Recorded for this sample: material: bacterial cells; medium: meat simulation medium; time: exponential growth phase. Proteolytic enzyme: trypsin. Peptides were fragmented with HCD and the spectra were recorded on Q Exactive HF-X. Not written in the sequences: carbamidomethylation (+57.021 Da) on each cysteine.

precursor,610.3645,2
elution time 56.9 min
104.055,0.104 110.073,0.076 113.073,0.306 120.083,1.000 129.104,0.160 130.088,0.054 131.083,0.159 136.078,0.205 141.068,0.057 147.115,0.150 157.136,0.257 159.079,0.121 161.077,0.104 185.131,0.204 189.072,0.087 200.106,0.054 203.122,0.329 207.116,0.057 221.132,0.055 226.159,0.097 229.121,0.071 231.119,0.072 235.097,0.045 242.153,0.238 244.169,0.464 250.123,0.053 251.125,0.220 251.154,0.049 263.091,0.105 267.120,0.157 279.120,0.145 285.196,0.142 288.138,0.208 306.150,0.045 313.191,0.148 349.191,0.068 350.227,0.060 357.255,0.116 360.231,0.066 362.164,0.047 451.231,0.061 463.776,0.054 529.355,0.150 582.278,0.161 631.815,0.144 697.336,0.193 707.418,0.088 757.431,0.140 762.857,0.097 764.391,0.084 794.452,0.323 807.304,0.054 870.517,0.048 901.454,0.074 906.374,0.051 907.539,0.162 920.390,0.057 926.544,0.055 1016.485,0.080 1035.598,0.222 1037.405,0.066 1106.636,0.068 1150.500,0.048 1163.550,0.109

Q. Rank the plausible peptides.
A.
- LAGALSSFLNVK - 99%

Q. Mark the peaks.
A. imm. F 120.083, y7 794.452, a2 157.136, b3 242.153, y10 1035.598, b2 185.131, y8 907.539, y1-H2O 129.104, y1 147.115, b4 313.191, a4 285.196, y6 707.418, y11 1106.636, y3 360.231, y1-NH3 130.088, internal-AGA 200.106
Apparently also in the isolation window: GTFMMVFDHYEDLPK [z=3] - b2 159.079, y2 244.169, b3 306.150, y3 357.255, y6 764.391, y7 901.454, y8 1016.485, y9 1163.550